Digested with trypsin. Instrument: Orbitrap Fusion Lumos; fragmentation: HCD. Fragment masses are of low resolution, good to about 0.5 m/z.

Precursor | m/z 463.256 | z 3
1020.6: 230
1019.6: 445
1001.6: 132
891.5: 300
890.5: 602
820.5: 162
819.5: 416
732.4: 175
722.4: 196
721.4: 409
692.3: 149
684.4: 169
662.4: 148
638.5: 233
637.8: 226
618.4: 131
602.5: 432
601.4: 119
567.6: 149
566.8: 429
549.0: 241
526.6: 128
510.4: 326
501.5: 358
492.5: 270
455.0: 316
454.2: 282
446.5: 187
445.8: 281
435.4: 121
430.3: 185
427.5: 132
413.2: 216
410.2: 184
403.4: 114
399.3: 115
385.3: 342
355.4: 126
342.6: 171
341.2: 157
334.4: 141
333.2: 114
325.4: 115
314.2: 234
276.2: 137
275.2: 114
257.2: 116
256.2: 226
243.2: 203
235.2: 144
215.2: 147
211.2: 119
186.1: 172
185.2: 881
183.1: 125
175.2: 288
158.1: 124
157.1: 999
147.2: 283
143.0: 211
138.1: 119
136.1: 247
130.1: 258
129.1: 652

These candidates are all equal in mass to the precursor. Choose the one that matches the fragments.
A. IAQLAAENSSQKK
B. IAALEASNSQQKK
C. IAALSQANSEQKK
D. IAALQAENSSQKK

Answer: B

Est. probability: 99%
Assignments:
129.1 → y1-H2O
147.2 → y1
157.1 → a2
185.2 → b2
256.2 → b3
275.2 → y2
276.2 → b6-H2O²⁺
385.3 → y3-H2O
403.4 → y3
445.8 → y8²⁺
501.5 → y9-H2O²⁺
510.4 → y9²⁺
566.8 → y10²⁺
601.4 → y5-NH3
602.5 → y11²⁺
618.4 → y5
732.4 → y6
819.5 → y7
820.5 → y7 M+1
890.5 → y8
891.5 → y8 M+1
1001.6 → y9-H2O
1019.6 → y9
1020.6 → y9 M+1